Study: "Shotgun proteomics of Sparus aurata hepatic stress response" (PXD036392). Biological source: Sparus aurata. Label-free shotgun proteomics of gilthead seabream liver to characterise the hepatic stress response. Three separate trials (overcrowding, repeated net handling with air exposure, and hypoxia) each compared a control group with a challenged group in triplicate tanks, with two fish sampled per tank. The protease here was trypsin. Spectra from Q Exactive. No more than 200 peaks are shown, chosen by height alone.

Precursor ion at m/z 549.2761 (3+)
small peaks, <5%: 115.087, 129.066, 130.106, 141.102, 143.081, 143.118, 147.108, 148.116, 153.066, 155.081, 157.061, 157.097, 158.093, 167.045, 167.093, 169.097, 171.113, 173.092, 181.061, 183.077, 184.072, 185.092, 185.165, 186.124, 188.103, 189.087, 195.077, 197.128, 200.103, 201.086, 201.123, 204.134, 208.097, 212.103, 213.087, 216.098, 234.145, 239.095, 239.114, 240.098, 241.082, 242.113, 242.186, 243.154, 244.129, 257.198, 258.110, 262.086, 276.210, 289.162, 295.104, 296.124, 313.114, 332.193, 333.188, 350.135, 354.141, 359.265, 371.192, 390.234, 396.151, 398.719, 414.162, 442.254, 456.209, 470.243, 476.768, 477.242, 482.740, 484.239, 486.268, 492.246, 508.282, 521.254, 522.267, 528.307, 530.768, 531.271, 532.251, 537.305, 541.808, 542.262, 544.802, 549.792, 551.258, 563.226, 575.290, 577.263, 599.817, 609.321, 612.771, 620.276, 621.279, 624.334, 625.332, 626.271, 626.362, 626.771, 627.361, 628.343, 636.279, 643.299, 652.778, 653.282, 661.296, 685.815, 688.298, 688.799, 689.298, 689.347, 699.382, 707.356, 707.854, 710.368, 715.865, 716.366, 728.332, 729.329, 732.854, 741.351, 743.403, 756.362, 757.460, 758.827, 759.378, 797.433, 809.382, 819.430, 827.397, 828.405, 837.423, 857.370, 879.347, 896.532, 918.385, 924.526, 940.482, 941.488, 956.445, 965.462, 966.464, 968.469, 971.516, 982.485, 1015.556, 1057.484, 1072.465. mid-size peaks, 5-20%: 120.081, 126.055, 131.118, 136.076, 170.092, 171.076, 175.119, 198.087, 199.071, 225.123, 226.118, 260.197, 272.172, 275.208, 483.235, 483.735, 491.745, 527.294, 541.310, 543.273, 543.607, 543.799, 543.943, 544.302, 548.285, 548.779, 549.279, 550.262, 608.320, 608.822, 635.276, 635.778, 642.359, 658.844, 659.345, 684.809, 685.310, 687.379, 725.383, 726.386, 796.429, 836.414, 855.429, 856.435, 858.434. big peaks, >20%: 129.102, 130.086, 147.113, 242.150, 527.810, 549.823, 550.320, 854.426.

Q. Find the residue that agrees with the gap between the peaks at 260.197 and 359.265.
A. The residue mass of valine (V) is 99.068, which matches the gap of 99.068.

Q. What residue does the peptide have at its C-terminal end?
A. K, lysine.

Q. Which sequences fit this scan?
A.
* QSNTEANQREEVLK (99%)

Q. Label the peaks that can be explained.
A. {"129.102": "y1-18", "147.113": "y1", "130.086": "y1-17", "635.276": "b11-18^2+", "543.273": "p-18^3+", "543.799": "y9^2+", "260.197": "y2", "543.607": "p-18^3+ isotope", "684.809": "b12-18^2+", "635.778": "b11-18^2+ isotope", "658.844": "y11^2+", "544.302": "y9^2+ isotope", "198.087": "b2-18", "543.943": "p-18^3+ 2nd isotope", "685.310": "b12-18^2+ isotope", "608.822": "y10^2+ isotope", "659.345": "y11^2+ isotope", "549.279": "p^3+", "608.320": "y10^2+", "199.071": "b2-17", "707.356": "y12-17^2+", "715.865": "y12^2+", "741.351": "b13-18^2+", "216.098": "b2", "544.802": "y9^2+ 2nd isotope", "414.162": "b4-17", "716.366": "y12^2+ isotope", "508.282": "y8^2+", "242.186": "y2-18", "148.116": "y1 isotope", "130.106": "y1-18 isotope", "636.279": "b11-18^2+ 2nd isotope", "359.265": "y3", "1015.556": "y8", "707.854": "y12-17^2+ isotope", "313.114": "b3-17", "188.103": "a2", "759.378": "y13^2+", "609.321": "y10^2+ 2nd isotope", "685.815": "b12-18^2+ 2nd isotope", "442.254": "y7-18^2+", "470.243": "ANQR internal"}

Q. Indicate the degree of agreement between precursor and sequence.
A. Using the theoretical m/z of 549.2762, one obtains an error of -0.2 ppm.

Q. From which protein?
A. Programmed cell death 6-interacting protein (pdcd6ip, A0A671U1Q6), residues 640 to 653.

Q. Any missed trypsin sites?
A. Missed sites: 1, after R9.

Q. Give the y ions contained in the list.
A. y1, y2, y3, y8, y9, y10, y11, y12 and y13.